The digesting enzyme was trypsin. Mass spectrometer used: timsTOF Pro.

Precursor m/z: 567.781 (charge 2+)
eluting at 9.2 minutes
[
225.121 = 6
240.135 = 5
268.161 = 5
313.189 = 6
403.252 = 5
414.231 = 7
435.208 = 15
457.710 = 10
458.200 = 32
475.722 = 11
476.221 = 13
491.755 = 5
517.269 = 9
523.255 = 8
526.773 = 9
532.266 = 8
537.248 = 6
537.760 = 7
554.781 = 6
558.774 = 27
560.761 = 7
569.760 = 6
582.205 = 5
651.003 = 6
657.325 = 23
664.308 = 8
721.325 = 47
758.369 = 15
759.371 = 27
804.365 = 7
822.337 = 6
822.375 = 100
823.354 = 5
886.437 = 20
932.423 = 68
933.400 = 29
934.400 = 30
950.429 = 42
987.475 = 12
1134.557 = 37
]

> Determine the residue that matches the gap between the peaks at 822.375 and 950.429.
A difference of 128.054 is observed; it matches glutamine (Q), residue mass 128.059.

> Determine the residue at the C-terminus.
Arginine, i.e. R.

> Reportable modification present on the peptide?
The answer is yes: oxidation on M6.

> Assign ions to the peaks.
y4	517.269
y5	664.308
y6	721.325
y7	822.375
y8	950.429
y8^2+	475.722
y9^2+	532.266
b3	313.189
b4	414.231
y6-CH4SO	657.325
y7-H2O	804.365
y8-CH4SO	886.437
y8-H2O	932.423
y8-NH3	933.400
y9-H2O^2+	523.255
prec-H2O^2+	558.774
prec	1134.557
y8-NH3 isotope	934.400

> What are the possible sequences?
#1 AIQTGM[+15.9949]DNLR	99%